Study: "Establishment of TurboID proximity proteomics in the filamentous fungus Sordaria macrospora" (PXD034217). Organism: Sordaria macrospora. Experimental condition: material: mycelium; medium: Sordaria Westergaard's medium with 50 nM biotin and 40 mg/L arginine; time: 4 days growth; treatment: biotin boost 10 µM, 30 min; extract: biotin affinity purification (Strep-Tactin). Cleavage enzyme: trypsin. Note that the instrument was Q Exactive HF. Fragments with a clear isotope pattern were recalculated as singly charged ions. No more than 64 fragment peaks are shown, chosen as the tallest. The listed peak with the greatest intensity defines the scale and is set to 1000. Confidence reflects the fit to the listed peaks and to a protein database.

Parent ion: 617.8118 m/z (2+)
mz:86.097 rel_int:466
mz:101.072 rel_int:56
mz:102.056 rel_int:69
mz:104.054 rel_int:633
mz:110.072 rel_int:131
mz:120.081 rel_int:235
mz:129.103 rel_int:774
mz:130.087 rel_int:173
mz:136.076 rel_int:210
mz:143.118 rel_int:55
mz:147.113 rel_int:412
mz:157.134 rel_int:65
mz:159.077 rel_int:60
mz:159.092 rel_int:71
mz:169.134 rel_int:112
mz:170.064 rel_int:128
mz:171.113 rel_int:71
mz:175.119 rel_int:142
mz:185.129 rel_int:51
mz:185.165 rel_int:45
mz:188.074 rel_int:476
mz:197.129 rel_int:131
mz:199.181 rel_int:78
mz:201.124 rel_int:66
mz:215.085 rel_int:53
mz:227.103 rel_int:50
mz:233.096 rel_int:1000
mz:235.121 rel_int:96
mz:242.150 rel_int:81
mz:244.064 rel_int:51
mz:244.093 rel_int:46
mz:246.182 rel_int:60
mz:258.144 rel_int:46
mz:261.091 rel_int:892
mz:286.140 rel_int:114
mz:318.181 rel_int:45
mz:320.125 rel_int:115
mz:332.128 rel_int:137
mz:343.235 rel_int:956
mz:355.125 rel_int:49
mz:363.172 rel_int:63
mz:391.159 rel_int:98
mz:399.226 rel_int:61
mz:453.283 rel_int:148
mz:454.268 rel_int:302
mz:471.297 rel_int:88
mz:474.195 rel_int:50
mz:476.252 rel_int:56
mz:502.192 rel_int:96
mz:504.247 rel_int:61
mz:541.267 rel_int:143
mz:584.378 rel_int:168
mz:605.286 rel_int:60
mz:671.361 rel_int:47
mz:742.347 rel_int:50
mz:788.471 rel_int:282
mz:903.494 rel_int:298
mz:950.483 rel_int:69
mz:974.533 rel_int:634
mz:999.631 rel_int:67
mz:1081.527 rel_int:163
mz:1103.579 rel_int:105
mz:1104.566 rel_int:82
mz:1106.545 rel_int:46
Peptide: MEADGFIQPVK (confidence 99%)
Modifications: none
Formula: C55H87N13O17S
Protein's organism: Sordaria macrospora
Measured neutral mass: 1233.609 Da
Annotation: immonium L/I = 86.097, immonium Q = 101.072, immonium E = 102.056, immonium M = 104.054, immonium F = 120.081, y1-H2O = 129.103, y1-NH3 = 130.087, y1 = 147.113, int PV-CO = 169.134, int PV = 197.129, a2 = 233.096, int IQ = 242.150, int ADG = 244.093, y2 = 246.182, b2 = 261.091, int GFI = 318.181, int DGF = 320.125, b3 = 332.128, y3 = 343.235, int ADGF = 391.159, y4-H2O = 453.283, y4-NH3 = 454.268, y4 = 471.297, y5 = 584.378, y7 = 788.471, y8 = 903.494, y9 = 974.533, y10 = 1103.579